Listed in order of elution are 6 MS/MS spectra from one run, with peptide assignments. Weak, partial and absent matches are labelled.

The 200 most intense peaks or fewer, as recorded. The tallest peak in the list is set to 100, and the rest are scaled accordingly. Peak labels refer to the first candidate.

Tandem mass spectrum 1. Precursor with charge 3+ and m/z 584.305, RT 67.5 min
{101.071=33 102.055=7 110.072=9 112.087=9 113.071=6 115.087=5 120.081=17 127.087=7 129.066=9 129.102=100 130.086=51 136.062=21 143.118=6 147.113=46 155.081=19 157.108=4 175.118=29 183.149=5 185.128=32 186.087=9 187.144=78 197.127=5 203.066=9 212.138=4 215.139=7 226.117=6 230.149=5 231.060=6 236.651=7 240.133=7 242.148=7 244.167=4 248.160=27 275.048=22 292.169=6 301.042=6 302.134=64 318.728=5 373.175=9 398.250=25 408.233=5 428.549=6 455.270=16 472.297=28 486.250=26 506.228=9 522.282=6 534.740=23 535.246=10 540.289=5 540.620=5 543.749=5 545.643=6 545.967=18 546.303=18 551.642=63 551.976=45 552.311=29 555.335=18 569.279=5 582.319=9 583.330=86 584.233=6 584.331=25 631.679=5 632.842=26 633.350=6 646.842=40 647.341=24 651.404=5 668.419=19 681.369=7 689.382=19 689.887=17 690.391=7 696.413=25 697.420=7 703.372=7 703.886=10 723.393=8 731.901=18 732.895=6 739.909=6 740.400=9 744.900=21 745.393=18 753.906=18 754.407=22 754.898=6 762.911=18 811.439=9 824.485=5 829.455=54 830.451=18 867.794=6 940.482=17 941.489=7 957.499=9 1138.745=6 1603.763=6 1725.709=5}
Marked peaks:
y1 +K 147.113
y2 +T 248.160
b3 +RLQ 398.250
b4 +G 455.270
b5++ +Q 292.169
b6 +L 696.413
y1-H2O 129.102
y1-NH3 130.086
y2-H2O 230.149
y8-H3PO4 829.455
b2-NH3++ 127.087
b11-H3PO4++ 582.319
b12-H3PO4++ 646.842
b14-H3PO4++ 753.906
a6 668.419
prec-H3PO4+++ 551.642
imm. Q 101.071
imm. E 102.055
imm. R-NH3 112.087
prec-H3PO4+++ 13C 551.976
prec-H3PO4+++ 13C2 552.311
b12-H3PO4++ 13C 647.341
b6 13C 697.420
b14-H3PO4++ 13C 754.407
y8-H3PO4 13C 830.451
Hits:
1. RLQGQLQGGS(ph)REITK (confidence 99%)
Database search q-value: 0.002
Source protein: Conserved oligomeric Golgi complex subunit 5 (COG5, Q9UP83)

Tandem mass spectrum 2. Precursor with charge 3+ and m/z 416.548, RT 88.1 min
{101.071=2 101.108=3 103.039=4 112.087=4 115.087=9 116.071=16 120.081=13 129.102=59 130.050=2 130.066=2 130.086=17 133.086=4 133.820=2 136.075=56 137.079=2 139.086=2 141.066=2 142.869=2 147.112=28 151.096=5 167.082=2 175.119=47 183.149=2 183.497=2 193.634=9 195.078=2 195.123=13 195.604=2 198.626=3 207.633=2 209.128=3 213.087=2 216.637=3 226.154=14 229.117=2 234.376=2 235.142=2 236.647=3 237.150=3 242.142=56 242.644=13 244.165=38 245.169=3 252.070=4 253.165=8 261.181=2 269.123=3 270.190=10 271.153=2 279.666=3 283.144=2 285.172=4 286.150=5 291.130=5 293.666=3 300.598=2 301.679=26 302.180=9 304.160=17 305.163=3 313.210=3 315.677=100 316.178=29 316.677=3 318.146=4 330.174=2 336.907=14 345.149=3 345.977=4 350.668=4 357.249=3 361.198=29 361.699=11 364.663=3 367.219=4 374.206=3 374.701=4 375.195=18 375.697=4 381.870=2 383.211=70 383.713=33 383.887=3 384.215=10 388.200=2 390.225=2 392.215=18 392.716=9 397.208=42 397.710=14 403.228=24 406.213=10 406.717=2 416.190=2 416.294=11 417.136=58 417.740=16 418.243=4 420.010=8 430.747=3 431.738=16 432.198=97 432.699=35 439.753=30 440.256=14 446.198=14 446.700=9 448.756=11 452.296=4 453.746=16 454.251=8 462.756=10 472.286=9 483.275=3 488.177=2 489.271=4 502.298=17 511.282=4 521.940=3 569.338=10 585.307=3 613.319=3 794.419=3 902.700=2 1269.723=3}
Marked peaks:
y1 +K 147.112
y2 +P 244.165
y3 +L 357.249
b2 +RR 313.210
b3++ +T 207.633
b4++ +S(ph) 291.130
b5++ +F 364.663
b6++ +Y 446.198
y1-H2O 129.102
y1-NH3 130.086
y2-H2O 226.154
y4-H2O 502.298
b3-H2O++ 198.626
b4-H3PO4 483.275
b4-H3PO4++ 242.142
b5-H3PO4++ 315.677
b6-H3PO4++ 397.208
b7-H3PO4++ 453.746
prec-H3PO4+++ 383.887
int YLP 374.206
imm. K 101.108
imm. R-NH3 112.087
imm. F 120.081
imm. Y 136.075
imm. Y 13C 137.079
b4-H3PO4++ 13C 242.644
y2 13C 245.169
b5-H3PO4++ 13C 316.178
b5-H3PO4++ 13C2 316.677
b6-H3PO4++ 13C 397.710
b6++ 13C 446.700
b7-H3PO4++ 13C 454.251
Hits:
1. RRTS(ph)FYLPK (confidence 65%)
2. RRT(ph)SFYLPK (confidence 35%)
The doubt is over which residue is modified.
Source protein: Ras association domain-containing protein 1 (RASSF1, Q9NS23)

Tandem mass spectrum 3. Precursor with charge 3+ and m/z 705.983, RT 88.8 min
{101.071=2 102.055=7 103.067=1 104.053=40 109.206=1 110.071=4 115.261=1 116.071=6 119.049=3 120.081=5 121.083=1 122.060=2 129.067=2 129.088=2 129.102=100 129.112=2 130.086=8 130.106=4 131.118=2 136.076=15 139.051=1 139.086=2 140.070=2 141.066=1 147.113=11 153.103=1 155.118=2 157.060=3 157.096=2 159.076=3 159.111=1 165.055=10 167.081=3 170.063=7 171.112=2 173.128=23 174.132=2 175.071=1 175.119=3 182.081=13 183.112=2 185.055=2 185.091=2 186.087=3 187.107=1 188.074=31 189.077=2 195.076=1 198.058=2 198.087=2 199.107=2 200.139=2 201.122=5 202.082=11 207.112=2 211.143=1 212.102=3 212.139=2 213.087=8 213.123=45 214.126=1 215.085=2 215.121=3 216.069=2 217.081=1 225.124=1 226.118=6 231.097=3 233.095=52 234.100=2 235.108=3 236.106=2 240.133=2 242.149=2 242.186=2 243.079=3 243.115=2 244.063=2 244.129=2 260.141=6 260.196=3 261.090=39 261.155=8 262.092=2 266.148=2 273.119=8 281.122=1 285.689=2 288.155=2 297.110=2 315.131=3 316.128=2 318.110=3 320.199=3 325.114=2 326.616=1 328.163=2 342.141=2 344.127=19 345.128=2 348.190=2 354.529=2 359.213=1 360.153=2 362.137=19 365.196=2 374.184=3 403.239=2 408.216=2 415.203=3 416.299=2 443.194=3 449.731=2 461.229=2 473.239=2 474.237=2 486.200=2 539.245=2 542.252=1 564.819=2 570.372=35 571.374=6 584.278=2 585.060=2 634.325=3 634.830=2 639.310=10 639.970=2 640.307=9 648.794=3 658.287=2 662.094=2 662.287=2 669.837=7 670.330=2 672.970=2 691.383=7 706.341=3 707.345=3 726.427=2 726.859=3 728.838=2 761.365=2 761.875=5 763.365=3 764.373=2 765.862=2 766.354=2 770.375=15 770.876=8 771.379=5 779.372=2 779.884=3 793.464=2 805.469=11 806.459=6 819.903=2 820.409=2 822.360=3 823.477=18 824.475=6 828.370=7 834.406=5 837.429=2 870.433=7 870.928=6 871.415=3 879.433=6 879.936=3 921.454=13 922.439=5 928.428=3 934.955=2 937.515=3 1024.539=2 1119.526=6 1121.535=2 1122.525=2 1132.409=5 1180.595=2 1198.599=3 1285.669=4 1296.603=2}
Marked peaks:
y1 +K 147.113
y2 +I 260.196
y3 +R 416.299
y5 +PG 570.372
y5++ 285.689
y8 +PSS(ph) 921.454
y8++ 461.229
y10 +SN 1122.525
y12 +SS 1296.603
y12++ 648.794
y16++ 828.370
y18++ +TV 928.428
b2 +ME 261.090
b3 +T 362.137
b6 +VSN 662.287
y1-H2O 129.102
y1-NH3 130.086
y2-H2O 242.186
y3-NH3++ 200.139
y6-H3PO4++ 320.199
y7-H3PO4 726.427
y8-H3PO4 823.477
y9-H3PO4 937.515
y18-H3PO4++ 879.433
b2-H2O 243.079
b3-H2O 344.127
b4-H2O 443.194
a2 233.095
int SNA 273.119
int TVS 288.155
int SNAS 360.153
imm. E 102.055
imm. M 104.053
imm. R 129.112
y1-H2O 13C 130.106
a2 13C 234.100
b2 13C 262.092
b3-H2O 13C 345.128
y5 13C 571.374
y8-H3PO4 13C 824.475
y18-H3PO4++ 13C 879.936
Hits:
1. METVSNASSSSNPSS(ph)PGRIK (confidence 95%)
Source protein: Sister chromatid cohesion protein PDS5 homolog B (PDS5B, Q9NTI5)

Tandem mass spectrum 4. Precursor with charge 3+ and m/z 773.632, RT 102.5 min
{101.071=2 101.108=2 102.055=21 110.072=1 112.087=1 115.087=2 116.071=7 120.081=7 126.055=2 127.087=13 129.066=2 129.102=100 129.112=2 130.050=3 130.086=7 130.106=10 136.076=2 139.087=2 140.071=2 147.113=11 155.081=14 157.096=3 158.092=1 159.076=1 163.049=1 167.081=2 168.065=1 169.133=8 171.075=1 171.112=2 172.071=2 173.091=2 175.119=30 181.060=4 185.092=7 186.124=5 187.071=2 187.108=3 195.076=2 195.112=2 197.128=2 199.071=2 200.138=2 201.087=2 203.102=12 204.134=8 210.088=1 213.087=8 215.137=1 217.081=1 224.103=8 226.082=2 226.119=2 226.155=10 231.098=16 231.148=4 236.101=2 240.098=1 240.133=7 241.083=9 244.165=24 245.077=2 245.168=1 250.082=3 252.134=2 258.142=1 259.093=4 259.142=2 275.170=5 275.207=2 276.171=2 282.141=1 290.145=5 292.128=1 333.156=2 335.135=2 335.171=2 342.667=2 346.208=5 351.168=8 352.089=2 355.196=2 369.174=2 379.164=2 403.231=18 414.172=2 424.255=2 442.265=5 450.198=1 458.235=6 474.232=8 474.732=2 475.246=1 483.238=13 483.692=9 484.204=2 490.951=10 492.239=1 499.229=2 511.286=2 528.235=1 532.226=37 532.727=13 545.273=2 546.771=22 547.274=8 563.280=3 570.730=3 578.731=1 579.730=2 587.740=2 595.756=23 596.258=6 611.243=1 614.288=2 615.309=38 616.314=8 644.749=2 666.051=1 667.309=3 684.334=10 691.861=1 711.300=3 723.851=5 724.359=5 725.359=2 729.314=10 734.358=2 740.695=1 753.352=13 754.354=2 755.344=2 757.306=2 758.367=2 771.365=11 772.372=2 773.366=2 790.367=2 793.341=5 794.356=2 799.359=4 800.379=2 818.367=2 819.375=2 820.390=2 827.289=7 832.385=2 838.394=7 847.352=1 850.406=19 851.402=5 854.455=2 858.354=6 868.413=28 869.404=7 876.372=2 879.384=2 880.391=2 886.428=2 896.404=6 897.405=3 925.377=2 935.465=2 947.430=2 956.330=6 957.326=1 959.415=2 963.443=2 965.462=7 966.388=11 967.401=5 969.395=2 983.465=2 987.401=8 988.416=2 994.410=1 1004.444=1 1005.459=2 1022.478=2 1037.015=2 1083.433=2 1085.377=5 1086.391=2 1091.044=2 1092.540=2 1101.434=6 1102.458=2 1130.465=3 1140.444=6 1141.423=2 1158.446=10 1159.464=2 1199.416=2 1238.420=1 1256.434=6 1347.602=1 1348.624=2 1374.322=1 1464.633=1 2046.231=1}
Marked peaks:
y1 +R 175.119
y2 +D 290.145
y3 +L 403.231
y5 +PD 615.309
y8 +PSS(ph) 966.388
y8++ 483.692
y9++ +P 532.226
b2 +TE 231.098
b4 +AR 458.235
b5 +S 545.273
b7 +S(ph)D 827.289
b8 +E 956.330
b9 +E 1085.377
b10 +N 1199.416
b11 +G 1256.434
y1-NH3 158.092
y6-H3PO4 684.334
y6-H3PO4++ 342.667
y7-H3PO4 771.365
y8-H3PO4 868.413
y9-H3PO4 965.462
y9-H3PO4++ 483.238
y10-H3PO4 1022.478
y10-H2O 1102.458
b2-H2O 213.087
b5-NH3 528.235
b6-H3PO4 614.288
b7-H3PO4 729.314
b8-H3PO4 858.354
b9-H3PO4 987.401
b10-H3PO4 1101.434
b11-H3PO4 1158.446
b11-H2O 1238.420
b11-H3PO4++ 579.730
a2 203.102
int GPP 252.134
int PSS(ph) 352.089
imm. E 102.055
imm. R-NH3 112.087
imm. R 129.112
y9++ 13C 532.727
y5 13C 616.314
y7-H3PO4 13C 772.372
b8 13C 957.326
Hits:
1. TEARSS(ph)DEENGPPSS(ph)PDLDR (confidence 70%)
2. TEARS(ph)SDEENGPPSS(ph)PDLDR (confidence 25%)
The doubt is over which residue is modified.
Source protein: Proline-rich AKT1 substrate 1 (AKT1S1, Q96B36)

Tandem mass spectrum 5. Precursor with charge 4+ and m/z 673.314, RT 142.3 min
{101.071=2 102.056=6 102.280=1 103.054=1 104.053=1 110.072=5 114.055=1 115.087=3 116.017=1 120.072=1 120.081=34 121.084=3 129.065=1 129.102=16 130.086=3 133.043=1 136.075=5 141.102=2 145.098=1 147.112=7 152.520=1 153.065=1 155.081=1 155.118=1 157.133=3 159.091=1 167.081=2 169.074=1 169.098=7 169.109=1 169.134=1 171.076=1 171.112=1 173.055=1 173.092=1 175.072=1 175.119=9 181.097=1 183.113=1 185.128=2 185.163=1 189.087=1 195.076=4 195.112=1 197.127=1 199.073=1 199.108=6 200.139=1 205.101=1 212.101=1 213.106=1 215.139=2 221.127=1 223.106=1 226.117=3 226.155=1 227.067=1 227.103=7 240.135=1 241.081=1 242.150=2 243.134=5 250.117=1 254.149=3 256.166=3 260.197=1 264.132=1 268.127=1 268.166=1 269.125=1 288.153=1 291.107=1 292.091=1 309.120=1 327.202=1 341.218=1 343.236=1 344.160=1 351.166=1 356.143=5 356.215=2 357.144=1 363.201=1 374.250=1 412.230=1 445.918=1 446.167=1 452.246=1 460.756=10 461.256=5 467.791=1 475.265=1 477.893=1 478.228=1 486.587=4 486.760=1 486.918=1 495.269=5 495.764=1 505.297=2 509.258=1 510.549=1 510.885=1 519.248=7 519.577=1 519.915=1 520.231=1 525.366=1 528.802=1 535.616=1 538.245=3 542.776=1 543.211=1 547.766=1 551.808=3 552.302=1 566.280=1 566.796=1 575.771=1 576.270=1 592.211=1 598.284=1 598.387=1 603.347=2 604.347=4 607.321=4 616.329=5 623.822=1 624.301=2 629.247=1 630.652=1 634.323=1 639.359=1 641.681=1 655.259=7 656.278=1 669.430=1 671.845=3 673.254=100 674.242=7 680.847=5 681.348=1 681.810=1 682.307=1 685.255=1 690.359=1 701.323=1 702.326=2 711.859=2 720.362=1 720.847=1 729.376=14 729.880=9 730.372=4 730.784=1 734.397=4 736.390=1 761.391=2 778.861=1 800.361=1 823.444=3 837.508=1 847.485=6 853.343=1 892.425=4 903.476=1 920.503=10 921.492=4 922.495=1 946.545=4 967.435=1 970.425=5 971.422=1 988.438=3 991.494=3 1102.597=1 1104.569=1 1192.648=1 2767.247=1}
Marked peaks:
y1 +R 175.119
y3 +AK 374.250
y5 +HQ 639.359
y7 +PS 823.444
y7++ 412.230
y8 +P 920.503
y8++ 460.756
y13+++ 519.248
b2 +AP 169.098
b3 +V 268.166
b5 +PS 452.246
b8 +TC(cam)S 800.361
b10 +ST 988.438
y8-NH3 903.476
y9-H3PO4++ 495.269
y10-H3PO4 1102.597
y10-H3PO4++ 551.808
y11-H3PO4++ 616.329
y12-H3PO4++ 680.847
y12-H2O++ 720.847
y13-H3PO4++ 729.376
b10-H2O 970.425
a2 141.102
int PV-CO 169.134
int ST-H2O 171.076
int SS 175.072
int ST 189.087
int PP 195.112
int PV 197.127
int PE-CO 199.108
int AK 200.139
int EL-CO 215.139
int PE 227.103
int EL 243.134
int PEE 356.143
int PSTC(cam) 446.167
imm. Q 101.071
imm. E 102.056
imm. H 110.072
imm. F 120.081
imm. C(cam) 133.043
imm. F 13C 121.084
int PEE 13C 357.144
y8++ 13C 461.256
y12-H3PO4++ 13C 681.348
y13-H3PO4++ 13C 729.880
b10-H2O 13C 971.422
Hits:
1. APVPSTC(cam)SSTFPEELS(ph)PPSHQAKR (confidence 99%)
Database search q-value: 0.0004
Source protein: Nuclear mitotic apparatus protein 1 (NUMA1, Q14980)

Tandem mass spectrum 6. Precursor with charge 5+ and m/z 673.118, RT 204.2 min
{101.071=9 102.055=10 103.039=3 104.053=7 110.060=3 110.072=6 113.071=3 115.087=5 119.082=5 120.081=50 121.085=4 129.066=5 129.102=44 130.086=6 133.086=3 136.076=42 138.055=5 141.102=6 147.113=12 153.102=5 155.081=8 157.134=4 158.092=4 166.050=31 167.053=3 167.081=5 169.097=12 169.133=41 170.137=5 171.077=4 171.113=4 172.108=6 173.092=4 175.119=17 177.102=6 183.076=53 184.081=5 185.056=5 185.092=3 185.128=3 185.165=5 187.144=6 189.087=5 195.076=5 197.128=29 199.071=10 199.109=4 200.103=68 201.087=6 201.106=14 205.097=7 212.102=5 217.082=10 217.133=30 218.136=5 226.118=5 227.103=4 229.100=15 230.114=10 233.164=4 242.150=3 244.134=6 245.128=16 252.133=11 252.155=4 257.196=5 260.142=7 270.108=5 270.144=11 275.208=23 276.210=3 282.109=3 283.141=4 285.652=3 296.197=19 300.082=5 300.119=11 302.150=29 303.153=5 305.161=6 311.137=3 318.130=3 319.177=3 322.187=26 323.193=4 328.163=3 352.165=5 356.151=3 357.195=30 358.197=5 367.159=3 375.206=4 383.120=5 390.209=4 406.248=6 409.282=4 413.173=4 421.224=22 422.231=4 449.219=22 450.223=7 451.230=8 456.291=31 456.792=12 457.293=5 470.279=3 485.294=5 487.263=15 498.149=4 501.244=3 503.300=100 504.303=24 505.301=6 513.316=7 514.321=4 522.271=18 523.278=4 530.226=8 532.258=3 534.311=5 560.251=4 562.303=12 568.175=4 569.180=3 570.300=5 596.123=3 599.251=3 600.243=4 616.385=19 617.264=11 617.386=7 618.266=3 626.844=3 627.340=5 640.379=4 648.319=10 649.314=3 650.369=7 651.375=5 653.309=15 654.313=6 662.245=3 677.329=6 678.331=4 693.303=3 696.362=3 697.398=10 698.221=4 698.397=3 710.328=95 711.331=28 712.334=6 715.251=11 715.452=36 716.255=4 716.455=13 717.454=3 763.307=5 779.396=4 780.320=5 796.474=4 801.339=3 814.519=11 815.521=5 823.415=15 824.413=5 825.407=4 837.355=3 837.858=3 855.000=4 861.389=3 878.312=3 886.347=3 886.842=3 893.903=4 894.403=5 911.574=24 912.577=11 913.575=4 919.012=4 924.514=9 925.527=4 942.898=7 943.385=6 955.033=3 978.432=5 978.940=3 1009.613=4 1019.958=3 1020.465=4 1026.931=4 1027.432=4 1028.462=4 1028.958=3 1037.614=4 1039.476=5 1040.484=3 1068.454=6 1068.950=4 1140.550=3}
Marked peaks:
y1 +K 147.113
y2 +K 275.208
y3 +M 406.248
y4 +P 503.300
y4++ 252.155
y5 +I 616.385
y6 +V 715.452
y7 +V 814.519
y8 +P 911.574
y8++ 456.291
y16++ 919.012
b2 +AQ 200.103
b5 +PFG 501.244
b6 +F 648.319
y1-H2O 129.102
y1-NH3 130.086
y2-H2O 257.196
b2-NH3 183.076
a2 172.108
int PAT-H2O 252.133
int PAT 270.144
int PVV 296.197
int PFG 302.150
int FGF 352.165
int PMK 357.195
int PVVI 409.282
int PFGF 449.219
int IPMK 470.279
int PFGFI 562.303
int PFGFID 677.329
imm. Q 101.071
imm. E 102.055
imm. M 104.053
imm. F 120.081
imm. F 13C 121.085
b2-NH3 13C 184.081
b2 13C 201.106
y2 13C 276.210
int PFG 13C 303.153
int PMK 13C 358.197
int PFGF 13C 450.223
y8++ 13C 456.792
y8++ 13C2 457.293
y4 13C 504.303
y5 13C 617.386
int PFGFID 13C 678.331
y6 13C 716.455
y6 13C2 717.454
y7 13C 815.521
y8 13C 912.577
y8 13C2 913.575
Hits:
1. AQPFGFIDS(ph)DT(ph)DAEEERIPATPVVIPMKK (confidence 40%)
2. AQPFGFIDS(ph)DTDAEEERIPAT(ph)PVVIPMKK (confidence 35%)
3. AQPFGFIDSDT(ph)DAEEERIPAT(ph)PVVIPMKK (confidence 15%)
The doubt is over which residue is modified.
Source protein: Mediator of DNA damage checkpoint protein 1 (MDC1, Q14676)

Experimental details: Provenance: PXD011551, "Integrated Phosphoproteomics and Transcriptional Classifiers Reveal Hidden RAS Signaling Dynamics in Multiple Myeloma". Derived from Homo sapiens. Recorded for this sample: health: multiple myeloma; strain: AMO-1; extract: phosphopeptide enrichment (Fe3+-IMAC). The protease used was trypsin. Acquired on Q Exactive Plus with HCD.